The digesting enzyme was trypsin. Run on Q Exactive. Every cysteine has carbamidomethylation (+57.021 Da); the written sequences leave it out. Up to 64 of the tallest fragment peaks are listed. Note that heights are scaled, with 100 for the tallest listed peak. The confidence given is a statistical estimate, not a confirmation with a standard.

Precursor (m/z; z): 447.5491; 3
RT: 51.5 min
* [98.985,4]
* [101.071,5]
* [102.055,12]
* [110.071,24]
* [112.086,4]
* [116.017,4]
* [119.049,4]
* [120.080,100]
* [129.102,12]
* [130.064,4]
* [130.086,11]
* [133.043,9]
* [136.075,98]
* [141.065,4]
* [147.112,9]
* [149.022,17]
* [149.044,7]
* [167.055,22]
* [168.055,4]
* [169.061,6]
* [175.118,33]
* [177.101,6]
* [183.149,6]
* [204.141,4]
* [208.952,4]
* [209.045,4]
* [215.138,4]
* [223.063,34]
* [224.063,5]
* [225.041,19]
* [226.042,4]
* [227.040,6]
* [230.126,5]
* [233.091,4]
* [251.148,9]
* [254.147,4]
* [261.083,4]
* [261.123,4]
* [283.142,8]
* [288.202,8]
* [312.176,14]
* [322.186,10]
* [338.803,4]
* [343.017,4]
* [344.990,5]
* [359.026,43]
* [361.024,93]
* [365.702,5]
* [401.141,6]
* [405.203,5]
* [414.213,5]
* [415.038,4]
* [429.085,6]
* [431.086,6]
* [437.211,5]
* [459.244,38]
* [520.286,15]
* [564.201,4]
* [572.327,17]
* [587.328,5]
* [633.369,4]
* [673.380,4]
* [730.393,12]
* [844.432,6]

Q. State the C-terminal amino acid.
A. Arginine (R)

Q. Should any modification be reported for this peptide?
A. The answer is no.

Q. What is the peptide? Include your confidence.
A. EGFYNGTIFHR
Certainty: near certain

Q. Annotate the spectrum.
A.
102.06 a1
110.07 Imm-H
112.09 Imm-R-NH3
120.08 Imm-F
136.08 Imm-Y
169.06 b2-H2O
175.12 y1
215.14 int(TI)
230.13 y3²⁺
312.18 y2
365.70 y6²⁺
414.21 y7-NH3²⁺
459.24 y3
572.33 y4
673.38 y5
730.39 y6
844.43 y7

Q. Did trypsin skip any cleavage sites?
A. No site was missed.

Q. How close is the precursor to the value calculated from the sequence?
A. With a calculated m/z of 447.5509, the error comes to -4.1 ppm.

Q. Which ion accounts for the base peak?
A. The peak at m/z 120.080 belongs to Imm-F, i.e. the immonium ion of phenylalanine.

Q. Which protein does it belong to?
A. Peptidyl-prolyl cis-trans isomerase (ppiA, A0A0K2G8B9), residues 86 to 96.